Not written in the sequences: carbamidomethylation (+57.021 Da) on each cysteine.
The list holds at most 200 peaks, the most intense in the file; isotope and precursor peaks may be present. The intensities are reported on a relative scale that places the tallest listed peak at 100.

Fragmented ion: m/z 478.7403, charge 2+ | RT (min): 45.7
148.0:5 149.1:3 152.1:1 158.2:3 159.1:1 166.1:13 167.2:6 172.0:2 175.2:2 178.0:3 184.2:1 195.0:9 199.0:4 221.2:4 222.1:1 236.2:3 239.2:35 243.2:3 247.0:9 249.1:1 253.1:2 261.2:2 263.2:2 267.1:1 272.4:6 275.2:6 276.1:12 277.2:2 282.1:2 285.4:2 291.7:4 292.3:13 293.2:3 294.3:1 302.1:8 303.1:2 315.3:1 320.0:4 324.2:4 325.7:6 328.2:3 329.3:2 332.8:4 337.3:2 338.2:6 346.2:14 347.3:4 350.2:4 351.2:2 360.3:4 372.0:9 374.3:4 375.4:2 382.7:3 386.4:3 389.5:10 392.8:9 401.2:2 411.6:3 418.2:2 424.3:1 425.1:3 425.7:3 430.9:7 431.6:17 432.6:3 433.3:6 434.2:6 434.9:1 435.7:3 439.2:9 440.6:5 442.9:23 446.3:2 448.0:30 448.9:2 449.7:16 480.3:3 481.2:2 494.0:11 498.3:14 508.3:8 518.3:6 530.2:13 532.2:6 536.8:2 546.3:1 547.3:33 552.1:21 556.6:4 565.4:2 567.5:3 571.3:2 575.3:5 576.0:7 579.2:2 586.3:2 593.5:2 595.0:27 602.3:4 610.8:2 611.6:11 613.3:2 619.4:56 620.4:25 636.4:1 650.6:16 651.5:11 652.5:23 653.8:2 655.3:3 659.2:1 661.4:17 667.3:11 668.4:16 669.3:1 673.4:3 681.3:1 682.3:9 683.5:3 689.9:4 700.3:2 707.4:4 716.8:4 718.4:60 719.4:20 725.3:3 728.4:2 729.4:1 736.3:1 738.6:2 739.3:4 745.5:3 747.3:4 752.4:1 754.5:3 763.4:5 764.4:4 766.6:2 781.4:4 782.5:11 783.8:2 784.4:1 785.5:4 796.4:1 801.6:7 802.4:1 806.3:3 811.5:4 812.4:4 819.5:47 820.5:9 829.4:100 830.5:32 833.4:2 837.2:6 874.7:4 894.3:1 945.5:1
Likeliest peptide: HTVCINGR
Assignment confidence: firm
Formula: C38H65N15O12S | Explained intensity: 26% | Cleavages seen: 6 of 7 | Protein: Complement factor H (CFH, P08603) | Residues: 789-796 | Organism: Homo sapiens | Neutral mass: 955.466 Da | Peptide ends: one end was not made by the enzyme
Matched peaks: b2-H2O 221.2, b2 239.2, b3 338.2, y3 346.2, b4 498.3, y5-NH3 602.3, y5 619.4, y5 13C 620.4, b6-H2O 707.4, y6 718.4, y6 13C 719.4, b7 782.5, y7 819.5, y7 13C 820.5

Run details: Taxon: Homo sapiens. Plasma proteomics of human participants challenged with wild-type toxigenic or toxin-negative Salmonella Typhi, compared with uninfected baseline samples. The study asks which host proteins are released in response to typhoid toxin during bacteraemia. Conditions of this sample: material: blood plasma, immunodepleted of 14 abundant proteins. The proteins were cleaved with trypsin. Acquired on LTQ Orbitrap Elite with CID. Expect fragment mass errors of up to 0.5 m/z.